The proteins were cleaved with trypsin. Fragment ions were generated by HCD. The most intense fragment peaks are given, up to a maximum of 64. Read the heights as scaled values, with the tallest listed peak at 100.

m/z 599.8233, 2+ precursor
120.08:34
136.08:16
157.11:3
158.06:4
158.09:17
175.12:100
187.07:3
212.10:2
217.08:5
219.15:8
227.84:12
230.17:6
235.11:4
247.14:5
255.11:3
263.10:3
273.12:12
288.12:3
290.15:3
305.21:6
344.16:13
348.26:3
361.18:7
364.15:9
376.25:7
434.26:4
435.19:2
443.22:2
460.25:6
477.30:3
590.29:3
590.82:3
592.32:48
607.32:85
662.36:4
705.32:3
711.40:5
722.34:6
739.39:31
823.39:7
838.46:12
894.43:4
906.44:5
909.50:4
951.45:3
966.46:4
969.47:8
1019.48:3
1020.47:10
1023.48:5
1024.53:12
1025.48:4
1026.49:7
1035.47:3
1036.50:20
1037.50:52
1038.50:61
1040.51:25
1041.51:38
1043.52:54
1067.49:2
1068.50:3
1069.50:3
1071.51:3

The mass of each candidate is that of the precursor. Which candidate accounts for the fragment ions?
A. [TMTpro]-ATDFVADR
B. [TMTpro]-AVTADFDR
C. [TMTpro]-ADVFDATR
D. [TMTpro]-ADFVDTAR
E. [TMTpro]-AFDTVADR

A
The number of matched b and y ions is 14 for A, 6 for B, 4 for C, 4 for D and 10 for E.

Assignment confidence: high
Peak identities: 175.12: y1; 290.15: y2; 361.18: y3; 460.25: y4; 607.32: y5; 722.34: y6; 823.39: y7; 376.25: b1; 477.30: b2; 592.32: b3; 739.39: b4; 838.46: b5; 909.50: b6; 1024.53: b7; 157.11: y1-H2O; 158.09: y1-NH3; 273.12: y2-NH3; 344.16: y3-NH3; 443.22: y4-NH3; 590.29: y5-NH3; 705.32: y6-NH3; 348.26: a1; 711.40: a4; 590.82: parent-H2O 2+; 187.07: AD internal; 217.08: TD internal; 219.15: FV-CO internal; 235.11: DF-CO internal; 247.14: FV internal; 263.10: DF internal; 364.15: TDF internal; 120.08: immonium F; 305.21: whole tag